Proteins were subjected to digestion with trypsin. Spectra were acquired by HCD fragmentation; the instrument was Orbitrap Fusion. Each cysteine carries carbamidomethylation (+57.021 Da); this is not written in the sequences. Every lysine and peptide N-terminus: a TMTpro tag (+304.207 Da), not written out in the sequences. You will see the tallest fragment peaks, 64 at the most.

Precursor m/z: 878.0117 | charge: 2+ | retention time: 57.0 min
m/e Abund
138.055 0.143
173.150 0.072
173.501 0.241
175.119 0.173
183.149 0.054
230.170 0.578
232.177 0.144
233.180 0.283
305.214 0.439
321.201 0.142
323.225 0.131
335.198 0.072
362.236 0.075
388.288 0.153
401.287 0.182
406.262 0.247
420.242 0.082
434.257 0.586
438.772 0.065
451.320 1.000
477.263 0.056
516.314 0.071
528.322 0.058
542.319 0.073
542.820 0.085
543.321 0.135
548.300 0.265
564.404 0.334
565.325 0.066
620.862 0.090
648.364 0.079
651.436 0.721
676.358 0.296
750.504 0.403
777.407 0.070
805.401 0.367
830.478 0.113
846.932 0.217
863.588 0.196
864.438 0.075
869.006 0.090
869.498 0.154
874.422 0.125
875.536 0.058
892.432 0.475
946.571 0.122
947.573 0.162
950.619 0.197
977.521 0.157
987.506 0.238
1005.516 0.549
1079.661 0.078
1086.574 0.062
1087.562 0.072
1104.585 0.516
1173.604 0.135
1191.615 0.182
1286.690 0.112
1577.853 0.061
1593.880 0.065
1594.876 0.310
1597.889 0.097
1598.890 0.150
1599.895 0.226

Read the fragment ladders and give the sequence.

Precursor record: m/z 878.0117 | charge 2+ | neutral mass 1754.009 Da.

The y series is read from the C-terminus and starts from water plus a proton (19.018):
y1 451.320: +432.302 = K(+304.21)
y2 564.404: +113.084 = L/I
y3 651.436: +87.032 = S
y4 750.504: +99.068 = V
y5 863.588: +113.084 = L/I
y6 950.619: +87.031 = S
y7 1079.661: +129.042 = E
From the end of the y ladder to the whole peptide (MH+): 675.36 = an open gap

b ions in order from the N-terminus, measured from a proton (1.007):
b1 434.257: +433.250 = E with the terminal +304.21
b2 548.300: +114.043 = N
b3 676.358: +128.058 = Q
b4 805.401: +129.043 = E
b5 892.432: +87.031 = S
b6 1005.516: +113.084 = L/I
b7 1104.585: +99.069 = V
b8 1191.615: +87.030 = S
The last b ion falls 545.39 short of MH+ minus water, which corresponds to a gap that could be K(+304.21) + L/I

Assigned peptide ENQESLVSLK, theoretical mass 1754.007 Da. The ladders do not distinguish L from I.

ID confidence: 0.99
Peak annotations:
451.320	y1
651.436	y3
434.257	b1
1005.516	b6
1104.585	b7
892.432	b5
305.214	whole tag
750.504	y4
805.401	b4
564.404	y2
676.358	b3
548.300	b2
406.262	a1
987.506	b6-H2O
950.619	y6
863.588	y5
1191.615	b8
977.521	a6
869.498	p-NH3^2+
1173.604	b8-H2O
874.422	b5-H2O
1286.690	b9-H2O
869.006	p-H2O^2+
648.364	a3
1079.661	y7
864.438	a5
1087.562	b7-NH3
777.407	a4
1086.574	b7-H2O